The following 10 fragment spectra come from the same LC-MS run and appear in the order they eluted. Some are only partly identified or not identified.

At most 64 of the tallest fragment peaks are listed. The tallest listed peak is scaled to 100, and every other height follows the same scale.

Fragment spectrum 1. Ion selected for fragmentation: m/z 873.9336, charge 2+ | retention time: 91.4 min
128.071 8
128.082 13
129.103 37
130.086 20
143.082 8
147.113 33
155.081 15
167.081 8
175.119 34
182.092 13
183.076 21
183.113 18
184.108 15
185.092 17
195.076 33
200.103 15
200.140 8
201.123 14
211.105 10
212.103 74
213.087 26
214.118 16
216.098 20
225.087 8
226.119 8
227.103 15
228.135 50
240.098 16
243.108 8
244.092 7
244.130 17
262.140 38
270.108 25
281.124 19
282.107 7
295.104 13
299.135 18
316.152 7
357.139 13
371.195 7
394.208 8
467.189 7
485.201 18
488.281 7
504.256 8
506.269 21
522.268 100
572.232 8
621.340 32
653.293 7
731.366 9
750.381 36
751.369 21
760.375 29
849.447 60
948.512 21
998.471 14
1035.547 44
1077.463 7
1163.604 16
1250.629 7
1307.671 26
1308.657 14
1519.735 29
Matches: {"INPDGSQSVVEVP[+15.9949]YAR": 0.70}
Interpreted peaks: 175.119 (y1), 522.268 (y4), 621.340 (y5), 750.381 (y6), 849.447 (y7), 948.512 (y8), 1035.547 (y9), 1163.604 (y10), 1250.629 (y11), 1307.671 (y12), 1519.735 (y14), 760.375 (y14^2+), 228.135 (b2), 504.256 (y4-H2O), 751.369 (y14-H2O^2+), 211.105 (b2-NH3), 200.140 (a2), 184.108 (int. NP-CO), 185.092 (int. PD-CO), 212.103 (int. NP), 213.087 (int. PD), 216.098 (int. SQ), 270.108 (int. PDG), 357.139 (int. PDGS), 485.201 (int. PDGSQ), 572.232 (int. PDGSQS)

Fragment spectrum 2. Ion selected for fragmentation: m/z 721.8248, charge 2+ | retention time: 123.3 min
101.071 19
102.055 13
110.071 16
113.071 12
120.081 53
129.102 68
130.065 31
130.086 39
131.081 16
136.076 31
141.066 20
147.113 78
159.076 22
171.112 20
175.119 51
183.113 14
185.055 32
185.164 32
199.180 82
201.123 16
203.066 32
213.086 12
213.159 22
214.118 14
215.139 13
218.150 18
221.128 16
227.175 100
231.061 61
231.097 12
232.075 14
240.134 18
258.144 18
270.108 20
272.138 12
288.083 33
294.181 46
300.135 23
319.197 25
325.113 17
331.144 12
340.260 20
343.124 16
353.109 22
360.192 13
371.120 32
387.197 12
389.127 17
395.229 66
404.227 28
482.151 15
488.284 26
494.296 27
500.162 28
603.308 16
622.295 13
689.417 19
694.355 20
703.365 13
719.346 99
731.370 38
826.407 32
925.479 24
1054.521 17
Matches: {"DDGTEVNW[+31.9898]VTFK": 0.90}
Interpreted peaks: 147.113 (y1), 294.181 (y2), 395.229 (y3), 494.296 (y4), 826.407 (y6), 925.479 (y7), 1054.521 (y8), 231.061 (b2), 288.083 (b3), 389.127 (b4), 129.102 (y1-H2O), 130.086 (y1-NH3), 694.355 (y5-H2O), 371.120 (b4-H2O), 500.162 (b5-H2O), 203.066 (a2), 102.055 (immonium E), 120.081 (immonium F)

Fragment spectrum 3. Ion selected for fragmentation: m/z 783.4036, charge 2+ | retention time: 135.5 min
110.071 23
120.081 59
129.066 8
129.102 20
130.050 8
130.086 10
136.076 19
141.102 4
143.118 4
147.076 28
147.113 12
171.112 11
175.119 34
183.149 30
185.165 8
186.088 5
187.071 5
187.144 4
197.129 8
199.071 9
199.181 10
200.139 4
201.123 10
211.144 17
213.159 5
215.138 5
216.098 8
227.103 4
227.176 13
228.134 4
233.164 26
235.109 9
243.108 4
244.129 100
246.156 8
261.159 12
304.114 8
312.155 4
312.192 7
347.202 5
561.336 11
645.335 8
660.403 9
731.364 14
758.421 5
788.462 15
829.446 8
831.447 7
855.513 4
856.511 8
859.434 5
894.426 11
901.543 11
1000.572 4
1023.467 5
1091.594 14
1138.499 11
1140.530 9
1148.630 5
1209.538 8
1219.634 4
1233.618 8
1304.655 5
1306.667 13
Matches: {"[+26.0157]-DGLPVHLAGTYTAPQ": 0.90}
Interpreted peaks: 147.076 (y1), 244.129 (y2), 199.071 (b2), 312.155 (b3), 645.335 (b6), 758.421 (b7), 129.066 (y1-H2O), 130.050 (y1-NH3), 227.103 (y2-NH3), 1233.618 (b12-H2O), 1304.655 (b13-H2O), 110.071 (immonium H), 136.076 (immonium Y)

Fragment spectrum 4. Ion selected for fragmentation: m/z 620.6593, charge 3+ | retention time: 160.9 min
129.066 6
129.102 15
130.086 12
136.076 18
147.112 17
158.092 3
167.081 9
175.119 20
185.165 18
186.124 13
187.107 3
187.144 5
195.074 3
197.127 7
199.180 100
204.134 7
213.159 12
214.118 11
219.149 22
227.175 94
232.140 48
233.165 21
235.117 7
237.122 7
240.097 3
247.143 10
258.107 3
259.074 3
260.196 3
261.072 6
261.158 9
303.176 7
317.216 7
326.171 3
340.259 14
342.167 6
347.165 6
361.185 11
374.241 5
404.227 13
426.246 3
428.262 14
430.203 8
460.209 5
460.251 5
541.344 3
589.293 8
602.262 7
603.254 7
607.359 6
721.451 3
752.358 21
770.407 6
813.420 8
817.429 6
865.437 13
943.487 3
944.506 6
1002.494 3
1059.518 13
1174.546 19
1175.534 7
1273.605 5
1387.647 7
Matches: {"ILFVNVDGHLYELDGR": 0.99}
Interpreted peaks: 175.119 (y1), 232.140 (y2), 347.165 (y3), 460.251 (y4), 589.293 (y5), 752.358 (y6), 865.437 (y7), 1002.494 (y8), 1059.518 (y9), 1174.546 (y10), 1273.605 (y11), 1387.647 (y12), 227.175 (b2), 374.241 (b3), 158.092 (y1-NH3), 199.180 (a2), 186.124 (int. VN-CO), 214.118 (int. VN), 219.149 (int. FV-CO), 233.165 (int. LF-CO), 247.143 (int. FV), 261.158 (int. LF), 361.185 (int. FVN), 136.076 (immonium Y)

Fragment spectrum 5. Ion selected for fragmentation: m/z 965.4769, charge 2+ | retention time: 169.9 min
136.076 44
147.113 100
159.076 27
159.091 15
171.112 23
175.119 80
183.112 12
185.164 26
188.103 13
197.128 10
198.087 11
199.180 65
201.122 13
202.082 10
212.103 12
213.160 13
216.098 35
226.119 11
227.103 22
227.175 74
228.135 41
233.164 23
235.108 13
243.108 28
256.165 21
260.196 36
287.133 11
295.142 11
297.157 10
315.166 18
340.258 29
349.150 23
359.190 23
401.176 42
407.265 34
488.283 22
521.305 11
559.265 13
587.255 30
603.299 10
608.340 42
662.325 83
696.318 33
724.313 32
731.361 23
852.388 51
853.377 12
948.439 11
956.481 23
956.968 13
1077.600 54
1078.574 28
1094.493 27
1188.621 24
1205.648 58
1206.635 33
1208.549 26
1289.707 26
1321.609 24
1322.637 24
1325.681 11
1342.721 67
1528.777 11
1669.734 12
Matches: {"SAQNWHQLENLSNFIK at M+1": 0.90}
Interpreted peaks: 147.113 (y1), 260.196 (y2), 407.265 (y3), 521.305 (y4), 608.340 (y5), 1077.600 (y9), 1205.648 (y10), 1342.721 (y11), 1528.777 (y12), 159.076 (b2), 287.133 (b3), 401.176 (b4), 587.255 (b5), 724.313 (b6), 852.388 (b7), 1094.493 (b9), 1208.549 (b10), 1321.609 (b11), 1188.621 (y10-NH3), 1325.681 (y11-NH3), 948.439 (b8-NH3), 696.318 (b12-NH3^2+), 559.265 (a5), 956.481 (prec-NH3^2+), 183.112 (int. LS-H2O), 201.122 (int. LS), 202.082 (int. SN), 228.135 (int. NL), 243.108 (int. QN), 297.157 (int. NLS-H2O), 315.166 (int. NLS), 349.150 (int. SNF), 159.091 (immonium W)

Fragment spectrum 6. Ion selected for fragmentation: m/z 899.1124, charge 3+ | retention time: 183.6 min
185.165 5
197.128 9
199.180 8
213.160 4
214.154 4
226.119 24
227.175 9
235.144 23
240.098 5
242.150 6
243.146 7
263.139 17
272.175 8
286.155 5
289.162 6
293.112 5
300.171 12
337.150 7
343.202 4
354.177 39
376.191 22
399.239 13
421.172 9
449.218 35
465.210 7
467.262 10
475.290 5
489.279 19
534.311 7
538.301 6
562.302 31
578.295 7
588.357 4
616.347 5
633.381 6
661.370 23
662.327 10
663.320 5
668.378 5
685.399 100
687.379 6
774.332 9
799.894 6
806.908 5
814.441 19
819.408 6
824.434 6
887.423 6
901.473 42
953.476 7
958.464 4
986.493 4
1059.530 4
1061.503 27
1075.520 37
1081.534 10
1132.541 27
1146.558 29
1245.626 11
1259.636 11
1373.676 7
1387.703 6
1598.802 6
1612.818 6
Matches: no peptide assigned

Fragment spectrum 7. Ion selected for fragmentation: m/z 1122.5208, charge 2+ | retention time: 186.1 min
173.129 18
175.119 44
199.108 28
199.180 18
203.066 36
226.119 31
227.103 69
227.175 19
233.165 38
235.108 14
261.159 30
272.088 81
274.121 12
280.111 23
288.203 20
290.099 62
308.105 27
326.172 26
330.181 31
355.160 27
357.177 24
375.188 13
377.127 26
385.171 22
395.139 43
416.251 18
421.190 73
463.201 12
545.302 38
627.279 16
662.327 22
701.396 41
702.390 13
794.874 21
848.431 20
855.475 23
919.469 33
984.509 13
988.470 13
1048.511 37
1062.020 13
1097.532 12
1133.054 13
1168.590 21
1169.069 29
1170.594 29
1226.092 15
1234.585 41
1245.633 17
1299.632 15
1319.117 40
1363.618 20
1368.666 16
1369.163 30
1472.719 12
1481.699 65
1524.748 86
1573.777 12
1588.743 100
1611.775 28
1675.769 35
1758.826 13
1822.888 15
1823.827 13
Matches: {"FLC[+57.0215]FSPQEWEAM[+15.9949]GVEQLR at M+1": 0.99}
Interpreted peaks: 175.119 (y1), 288.203 (y2), 545.302 (y4), 701.396 (y6), 848.431 (y7), 919.469 (y8), 1048.511 (y9), 1234.585 (y10), 1363.618 (y11), 1588.743 (y13), 794.874 (y13^2+), 1675.769 (y14), 261.159 (b2), 421.190 (b3), 984.509 (y9-CH4SO), 1170.594 (y10-CH4SO), 1299.632 (y11-CH4SO), 1524.748 (y13-CH4SO), 1611.775 (y14-CH4SO), 233.165 (a2), 355.160 (int. PQE), 357.177 (int. VEQ), 377.127 (int. C[+57.0215]FS-H2O), 395.139 (int. C[+57.0215]FS)

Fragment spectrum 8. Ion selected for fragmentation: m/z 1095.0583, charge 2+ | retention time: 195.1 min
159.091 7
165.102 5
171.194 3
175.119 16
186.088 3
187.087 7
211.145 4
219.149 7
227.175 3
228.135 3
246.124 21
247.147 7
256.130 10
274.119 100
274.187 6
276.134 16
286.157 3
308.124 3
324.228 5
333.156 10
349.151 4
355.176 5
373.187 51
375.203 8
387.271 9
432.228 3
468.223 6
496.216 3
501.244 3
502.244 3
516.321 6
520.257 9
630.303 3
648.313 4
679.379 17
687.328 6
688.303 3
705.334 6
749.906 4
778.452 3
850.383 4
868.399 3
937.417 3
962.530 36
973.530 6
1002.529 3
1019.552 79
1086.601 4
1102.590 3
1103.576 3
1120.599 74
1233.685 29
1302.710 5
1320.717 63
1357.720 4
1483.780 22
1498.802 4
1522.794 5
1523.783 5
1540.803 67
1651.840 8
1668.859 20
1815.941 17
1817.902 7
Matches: {"SWVFQGYSLTGPSVYELVR at M+1": 0.99}
Interpreted peaks: 175.119 (y1), 274.187 (y2), 387.271 (y3), 679.379 (y5), 778.452 (y6), 962.530 (y8), 1019.552 (y9), 1120.599 (y10), 1233.685 (y11), 1320.717 (y12), 1483.780 (y13), 1540.803 (y14), 1668.859 (y15), 1815.941 (y16), 274.119 (b2), 373.187 (b3), 520.257 (b4), 648.313 (b5), 705.334 (b6), 868.399 (b7), 1002.529 (y9-NH3), 1102.590 (y10-H2O), 1103.576 (y10-NH3), 1302.710 (y12-H2O), 1522.794 (y14-H2O), 1523.783 (y14-NH3), 1651.840 (y15-NH3), 355.176 (b3-H2O), 502.244 (b4-H2O), 630.303 (b5-H2O), 687.328 (b6-H2O), 688.303 (b6-NH3), 850.383 (b7-H2O), 937.417 (b8-H2O), 246.124 (a2), 186.088 (int. QG), 256.130 (int. TGP), 276.134 (int. FQ), 286.157 (int. WV), 308.124 (int. GYS), 333.156 (int. FQG), 349.151 (int. QGY), 375.203 (int. VFQ), 496.216 (int. FQGY), 159.091 (immonium W)

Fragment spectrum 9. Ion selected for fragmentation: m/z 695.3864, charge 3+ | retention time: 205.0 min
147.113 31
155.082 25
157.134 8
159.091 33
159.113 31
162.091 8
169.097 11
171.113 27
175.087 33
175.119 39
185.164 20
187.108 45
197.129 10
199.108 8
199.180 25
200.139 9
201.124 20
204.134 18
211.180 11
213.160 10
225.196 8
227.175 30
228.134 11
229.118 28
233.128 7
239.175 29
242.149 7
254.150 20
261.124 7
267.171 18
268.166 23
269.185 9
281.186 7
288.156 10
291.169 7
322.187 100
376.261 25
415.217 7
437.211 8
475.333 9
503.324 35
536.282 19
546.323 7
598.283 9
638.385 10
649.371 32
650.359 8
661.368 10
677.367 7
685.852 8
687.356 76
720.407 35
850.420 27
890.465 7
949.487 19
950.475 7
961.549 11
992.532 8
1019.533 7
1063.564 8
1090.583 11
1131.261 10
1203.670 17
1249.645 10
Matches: {"VSVEVLDHLEQLALVDFR at M+2": 0.99}
Interpreted peaks: 175.119 (y1), 322.187 (y2), 437.211 (y3), 536.282 (y4), 649.371 (y5), 720.407 (y6), 961.549 (y8), 1090.583 (y9), 1203.670 (y10), 187.108 (b2), 415.217 (b4), 992.532 (b9), 1249.645 (b11), 890.465 (y15-NH3^2+), 169.097 (b2-H2O), 268.166 (b3-H2O), 159.113 (a2)

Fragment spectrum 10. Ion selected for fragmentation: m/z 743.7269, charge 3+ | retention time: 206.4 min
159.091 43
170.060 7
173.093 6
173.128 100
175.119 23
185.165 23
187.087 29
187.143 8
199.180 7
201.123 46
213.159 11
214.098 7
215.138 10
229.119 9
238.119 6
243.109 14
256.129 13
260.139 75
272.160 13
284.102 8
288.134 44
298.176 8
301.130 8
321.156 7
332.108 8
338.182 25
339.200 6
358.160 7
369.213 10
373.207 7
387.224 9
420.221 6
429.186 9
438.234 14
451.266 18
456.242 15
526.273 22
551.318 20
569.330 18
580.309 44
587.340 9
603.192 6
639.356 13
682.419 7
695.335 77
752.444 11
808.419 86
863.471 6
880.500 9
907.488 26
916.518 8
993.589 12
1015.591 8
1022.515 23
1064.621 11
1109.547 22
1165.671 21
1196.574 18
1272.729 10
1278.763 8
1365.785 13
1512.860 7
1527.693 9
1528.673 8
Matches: {"TWWNQFSITALQLLHQNK at M+1": 0.95}
Interpreted peaks: 526.273 (y4), 639.356 (y5), 752.444 (y6), 880.500 (y7), 993.589 (y8), 1064.621 (y9), 1165.671 (y10), 1278.763 (y11), 1365.785 (y12), 1512.860 (y13), 288.134 (b2), 863.471 (y7-NH3), 260.139 (a2), 373.207 (int. SITA), 429.186 (int. WNQ), 159.091 (immonium W)

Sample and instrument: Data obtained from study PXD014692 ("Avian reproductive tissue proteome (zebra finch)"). The sample was taken from Taeniopygia guttata. Experimental condition: run type: fraction series; extract: RIPA buffer protein extract, SDS-PAGE in-gel tryptic digest. Enzyme used for proteolysis: trypsin. MS2 spectra: HCD, acquired on Q Exactive.